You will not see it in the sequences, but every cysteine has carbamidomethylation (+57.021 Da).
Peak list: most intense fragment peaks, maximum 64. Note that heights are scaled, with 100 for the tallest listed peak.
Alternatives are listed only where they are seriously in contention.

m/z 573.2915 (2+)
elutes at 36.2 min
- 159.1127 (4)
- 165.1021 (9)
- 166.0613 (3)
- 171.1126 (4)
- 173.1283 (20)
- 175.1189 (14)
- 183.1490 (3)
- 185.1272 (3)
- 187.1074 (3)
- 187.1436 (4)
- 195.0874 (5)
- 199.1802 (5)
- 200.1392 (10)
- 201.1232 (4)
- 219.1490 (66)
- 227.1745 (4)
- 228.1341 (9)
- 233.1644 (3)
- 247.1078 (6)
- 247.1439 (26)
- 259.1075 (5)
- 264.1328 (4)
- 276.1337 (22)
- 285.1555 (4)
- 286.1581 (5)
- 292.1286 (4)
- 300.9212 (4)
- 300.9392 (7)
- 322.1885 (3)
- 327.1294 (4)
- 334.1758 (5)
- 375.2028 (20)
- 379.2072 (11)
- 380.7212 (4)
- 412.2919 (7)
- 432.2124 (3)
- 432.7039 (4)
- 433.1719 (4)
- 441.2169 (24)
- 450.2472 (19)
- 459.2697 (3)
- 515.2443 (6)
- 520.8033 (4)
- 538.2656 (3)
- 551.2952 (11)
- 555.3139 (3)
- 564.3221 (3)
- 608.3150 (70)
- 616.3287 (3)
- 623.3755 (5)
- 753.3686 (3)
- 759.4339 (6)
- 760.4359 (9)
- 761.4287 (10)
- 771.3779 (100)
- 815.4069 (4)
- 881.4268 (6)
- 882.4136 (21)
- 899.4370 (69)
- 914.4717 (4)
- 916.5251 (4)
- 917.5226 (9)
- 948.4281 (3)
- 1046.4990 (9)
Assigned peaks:
y1 +R: 175.1189
y2 +F: 322.1885
y3 +G: 379.2072
y4 +A: 450.2472
y5 +T: 551.2952
y6 +G: 608.3150
y7 +Y: 771.3779
y8 +Q: 899.4370
y9 +F: 1046.4990
b2 +VF: 247.1439
b3 +Q: 375.2028
b4 +Y: 538.2656
y7-H2O: 753.3686
y8-H2O: 881.4268
y8-NH3: 882.4136
y8-H2O^2: 441.2169
y9-NH3^2: 515.2443
a2: 219.1490
int(QY-CO): 264.1328
int(FQ): 276.1337
int(QY): 292.1286
Assignment: VFQYGTAGFR
Match confidence: 99%
PTMs: none | Chemical formula: C54H76N14O14 | Precursor error: +1.7 ppm | Observed mass: 1144.568 Da

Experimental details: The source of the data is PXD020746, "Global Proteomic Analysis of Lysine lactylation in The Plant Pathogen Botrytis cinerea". Mycelia grown in YEPD, lysed in urea buffer, TCA/acetone precipitated, trypsin digested, high-pH reverse-phase fractionated, anti-lactyllysine immunoaffinity enriched; nanoLC C18 reversed-phase, Q Exactive Orbitrap data-dependent MS/MS. Digestion was done with trypsin. The spectra come from Q Exactive HF, and fragmentation was by HCD.